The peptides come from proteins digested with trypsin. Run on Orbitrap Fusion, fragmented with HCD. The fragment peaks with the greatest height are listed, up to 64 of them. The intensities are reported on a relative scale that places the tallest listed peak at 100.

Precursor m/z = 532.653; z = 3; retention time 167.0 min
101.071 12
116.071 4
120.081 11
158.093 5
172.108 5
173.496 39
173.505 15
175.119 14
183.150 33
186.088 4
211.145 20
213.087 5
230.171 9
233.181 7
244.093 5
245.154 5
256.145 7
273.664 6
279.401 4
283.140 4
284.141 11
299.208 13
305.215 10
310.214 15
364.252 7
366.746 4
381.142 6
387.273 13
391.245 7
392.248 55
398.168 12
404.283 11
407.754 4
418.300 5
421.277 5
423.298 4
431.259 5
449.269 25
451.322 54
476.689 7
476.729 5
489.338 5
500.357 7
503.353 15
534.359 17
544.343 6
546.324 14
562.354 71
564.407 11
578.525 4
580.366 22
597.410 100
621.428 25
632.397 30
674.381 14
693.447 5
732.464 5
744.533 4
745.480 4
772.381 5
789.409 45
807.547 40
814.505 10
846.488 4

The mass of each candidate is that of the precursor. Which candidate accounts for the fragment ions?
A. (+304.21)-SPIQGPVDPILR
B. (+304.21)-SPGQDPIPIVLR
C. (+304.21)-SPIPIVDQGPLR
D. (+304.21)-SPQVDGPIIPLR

B
Number of matched b and y ions: 2 for A, 10 for B, 3 for C and 2 for D.

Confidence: firm
Annotated peaks: imm. Q at 101.071, y1-NH3 at 158.093, y1 at 175.119, internal PGQ at 283.140, y5++ at 299.208, tag ion at 305.215, internal PIV at 310.214, a1 at 364.252, y3 at 387.273, b1 at 392.248, internal PGQD at 398.168, internal IPIV at 423.298, y4 at 500.357, b3 at 546.324, y5 at 597.410, b4 at 674.381, b5-NH3 at 772.381, b5 at 789.409, y7 at 807.547